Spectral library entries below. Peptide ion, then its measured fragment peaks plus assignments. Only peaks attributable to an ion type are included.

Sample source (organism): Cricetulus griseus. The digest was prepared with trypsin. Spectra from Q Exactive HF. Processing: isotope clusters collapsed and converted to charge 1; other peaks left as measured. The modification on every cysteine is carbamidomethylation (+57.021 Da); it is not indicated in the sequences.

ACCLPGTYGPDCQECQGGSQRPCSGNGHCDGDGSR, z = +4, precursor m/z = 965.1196
155.08 [104] "internal PG"
175.12 [110] "y1"
204.08 [53] "a2"
232.07 [298] "b2"
238.12 [139] "internal PGT-H2O"
256.13 [188] "internal PGT"
319.17 [832] "y3"
392.10 [642] "b3"
419.19 [61] "internal PGTY"
491.22 [757] "y5"
606.25 [60] "y6"
766.28 [128] "y7"
960.35 [291] "y9"
1118.44 [64] "y31+++"
1189.46 [100] "y22++"
1324.49 [122] "y24-H2O++"
1334.51 [151] "b12-H2O"
1459.53 [61] "y27-NH3++"
1468.06 [114] "y27++"
1475.54 [142] "y14"
1631.63 [85] "y15"
1846.73 [96] "y17"
1960.76 [443] "y19"
2070.82 [65] "y20-H2O"
2088.84 [99] "y20"
2248.86 [407] "y21"
2505.95 [91] "y23"
2878.07 [489] "y26"
2918.08 [174] "y27-NH3"
2935.08 [999] "y27"
3336.26 [167] "y31-NH3"
3353.28 [774] "y31"
Match confidence: 0.99

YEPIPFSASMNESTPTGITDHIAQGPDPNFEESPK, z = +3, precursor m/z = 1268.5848
183.15 [271] "internal PI-CO"
211.14 [74] "internal PI"
217.13 [85] "internal PF-CO"
244.17 [52] "y2"
245.13 [58] "internal PF"
265.12 [147] "a2"
293.11 [290] "b2"
314.15 [50] "internal PFS-H2O"
331.20 [66] "y3"
332.16 [61] "internal PFS"
390.17 [103] "b3"
403.20 [32] "internal PFSA"
460.24 [47] "y4"
475.26 [34] "a4"
490.23 [31] "internal PFSAS"
503.25 [33] "b4"
589.28 [35] "y5"
704.29 [45] "internal PNFEES"
736.35 [43] "y6"
929.43 [87] "y8-H2O"
947.45 [999] "y8"
1159.52 [91] "y10"
1216.55 [273] "y11"
1327.59 [106] "y12-NH3"
1344.60 [27] "y12"
1397.63 [26] "y13-H2O"
1415.64 [241] "y13"
1665.78 [114] "y15"
1734.78 [23] "b16-H2O"
2233.05 [27] "y21-NH3"
2250.06 [208] "y21"
2351.11 [34] "y22"
2567.16 [25] "y24"
2681.24 [65] "y25"
2812.29 [42] "y26"
2899.30 [77] "y27"
2970.33 [56] "y28"
3057.37 [126] "y29"
3284.47 [67] "y31-NH3"
3301.49 [254] "y31"
Match confidence: 0.99

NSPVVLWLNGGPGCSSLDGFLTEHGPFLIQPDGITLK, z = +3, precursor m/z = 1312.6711
159.09 [106] "Imm-W"
169.13 [315] "internal PV-CO"
197.13 [429] "internal PV"
202.08 [96] "b2"
284.16 [92] "internal SPV"
296.20 [487] "internal PVV"
299.14 [109] "b3"
300.17 [111] "internal LW"
361.24 [214] "y3"
381.18 [203] "b4-NH3"
398.20 [203] "b4"
409.28 [202] "internal PVVL"
479.26 [128] "b5-H2O"
480.24 [229] "b5-NH3"
497.27 [240] "b5"
531.35 [731] "y5"
592.34 [115] "b6-H2O"
593.33 [297] "b6-NH3"
595.36 [131] "internal PVVLW"
610.35 [150] "b6"
646.37 [75] "y6"
725.41 [79] "y7-H2O"
743.43 [999] "y7"
779.41 [172] "b7-NH3"
796.44 [142] "b7"
853.48 [111] "y8-H2O"
854.47 [373] "y8-NH3"
871.49 [152] "y8"
892.49 [93] "b8-NH3"
909.52 [98] "b8"
984.57 [174] "y9"
1097.65 [107] "y10"
1341.76 [196] "y12"
1398.80 [550] "y13"
1400.20 [227] "y26++"
1535.86 [278] "y14"
1720.83 [73] "b17-H2O"
1765.93 [215] "y16"
1879.00 [130] "y17"
2083.11 [562] "y19"
2198.13 [81] "y20"
2913.42 [363] "y28"
3010.43 [154] "y29-NH3"
3027.46 [273] "y29"
3140.56 [220] "y30"
3309.62 [105] "y31-NH3"
Match confidence: 0.99

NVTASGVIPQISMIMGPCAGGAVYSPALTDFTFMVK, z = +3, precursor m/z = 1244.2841
147.11 [75] "y1"
169.10 [93] "internal PA"
186.12 [119] "a2"
214.12 [171] "b2"
226.12 [316] "internal PQ"
246.18 [71] "y2"
256.13 [91] "internal SPA"
282.18 [84] "internal PAL"
297.16 [165] "b3-H2O"
315.11 [87] "internal GPC"
315.16 [105] "b3"
339.20 [224] "internal IPQ"
368.19 [116] "b4-H2O"
377.22 [80] "y3"
498.26 [99] "internal PALTD"
513.23 [118] "b6-NH3"
524.29 [119] "y4"
530.25 [124] "b6"
557.27 [136] "internal PQISM"
601.33 [104] "a7"
611.31 [222] "b7-H2O"
612.30 [331] "b7-NH3"
625.34 [151] "y5"
626.32 [165] "y11-H2O++"
629.32 [453] "b7"
670.35 [145] "internal PQISMI"
724.39 [394] "b8-H2O"
742.41 [299] "b8"
772.40 [211] "y6"
887.42 [189] "y7"
988.48 [127] "y8"
1101.57 [85] "y9"
1172.60 [79] "y10"
1269.65 [999] "y11"
1356.69 [479] "y12"
1519.75 [554] "y13"
1618.82 [220] "y14"
1803.89 [76] "y17"
Match confidence: 0.99